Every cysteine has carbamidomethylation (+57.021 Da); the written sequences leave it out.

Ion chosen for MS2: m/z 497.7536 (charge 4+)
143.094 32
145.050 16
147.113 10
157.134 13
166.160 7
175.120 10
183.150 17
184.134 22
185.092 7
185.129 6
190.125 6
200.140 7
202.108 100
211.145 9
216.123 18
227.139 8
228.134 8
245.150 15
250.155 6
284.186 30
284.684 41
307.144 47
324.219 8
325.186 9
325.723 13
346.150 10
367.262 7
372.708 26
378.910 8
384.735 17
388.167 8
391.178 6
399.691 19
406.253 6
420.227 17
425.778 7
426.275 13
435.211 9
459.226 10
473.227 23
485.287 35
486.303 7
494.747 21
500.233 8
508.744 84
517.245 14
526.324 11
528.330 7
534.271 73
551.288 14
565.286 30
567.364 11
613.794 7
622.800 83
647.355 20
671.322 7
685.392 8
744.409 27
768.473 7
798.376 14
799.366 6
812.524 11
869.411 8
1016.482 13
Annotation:
  508.74 b9++
  622.80 b11++
  534.27 y4
  307.14 y2
  565.29 b10++
  744.41 y6
  372.71 y6++
  473.23 b8++
  647.36 y5
  399.69 b7++
  420.23 y3
  183.15 int. PL-CO
  798.38 b7
  517.25 y4-NH3
  1016.48 b9
  157.13 int. AL-CO
  147.11 y1
  325.19 int. PLN
  211.15 int. PL
  500.23 b9-NH3++
  388.17 int. NLC
  228.13 int. LN
  200.14 int. LN-CO
  671.32 b12++
  613.79 b11-H2O++
  185.13 int. AL
  391.18 b7-NH3++
Sequences that fit:
* KDREPGDFALDPLNLCK (very strong, 99%)
Formula: C86H138N24O28S; Monoisotopic mass: 1986.9833 Da; Intensity explained: 51%; Bond coverage: 10 of 16; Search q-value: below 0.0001; From protein: Light harvesting complex protein (LHCP30, D7FQJ9); Stretches of unproven order: K1-D7

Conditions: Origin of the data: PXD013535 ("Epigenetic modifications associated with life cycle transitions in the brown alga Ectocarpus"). The sample originates from Ectocarpus siliculosus. Conditions of this sample: strain: Ec32; material: histones from isolated nuclei; extract: acid-extracted histones, SDS-PAGE gel band, protease digest. The proteins had been digested by trypsin. Instrument: Q Exactive HF-X, HCD.